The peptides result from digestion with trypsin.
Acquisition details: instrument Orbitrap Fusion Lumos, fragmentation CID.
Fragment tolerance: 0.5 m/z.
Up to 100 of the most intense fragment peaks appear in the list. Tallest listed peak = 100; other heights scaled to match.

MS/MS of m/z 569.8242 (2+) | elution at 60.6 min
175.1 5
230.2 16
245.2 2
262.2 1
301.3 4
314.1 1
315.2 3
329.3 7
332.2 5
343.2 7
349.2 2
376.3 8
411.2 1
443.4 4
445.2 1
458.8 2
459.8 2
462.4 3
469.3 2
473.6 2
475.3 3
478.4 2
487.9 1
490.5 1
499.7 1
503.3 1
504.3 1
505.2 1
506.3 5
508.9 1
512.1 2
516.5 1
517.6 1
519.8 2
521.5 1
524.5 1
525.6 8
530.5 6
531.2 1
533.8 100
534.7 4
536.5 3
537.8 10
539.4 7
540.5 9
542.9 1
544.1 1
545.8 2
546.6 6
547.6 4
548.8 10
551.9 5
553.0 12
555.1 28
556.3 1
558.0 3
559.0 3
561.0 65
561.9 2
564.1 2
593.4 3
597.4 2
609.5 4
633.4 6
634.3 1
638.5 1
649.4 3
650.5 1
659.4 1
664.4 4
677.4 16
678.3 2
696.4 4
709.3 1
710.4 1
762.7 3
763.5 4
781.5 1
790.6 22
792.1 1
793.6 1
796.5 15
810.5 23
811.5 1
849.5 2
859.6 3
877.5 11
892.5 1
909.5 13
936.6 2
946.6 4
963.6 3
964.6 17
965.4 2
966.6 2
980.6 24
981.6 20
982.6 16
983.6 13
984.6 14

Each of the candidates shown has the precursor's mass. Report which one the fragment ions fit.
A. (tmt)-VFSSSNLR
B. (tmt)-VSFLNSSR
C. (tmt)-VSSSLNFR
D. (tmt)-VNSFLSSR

D, that is, (tmt)-VNSFLSSR.

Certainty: 99%
Fragment annotation: {"175.1": "y1", "245.2": "y2-17", "301.3": "a1", "329.3": "b1", "332.2": "y3-17", "443.4": "b2", "462.4": "y4", "530.5": "b3", "561.0": "p-18(2+)", "609.5": "y5", "649.4": "a4", "677.4": "b4", "696.4": "y6", "790.6": "b5", "810.5": "y7", "811.5": "y7 13C", "859.6": "b6-18", "877.5": "b6", "946.6": "b7-18", "964.6": "b7", "965.4": "b7 13C"}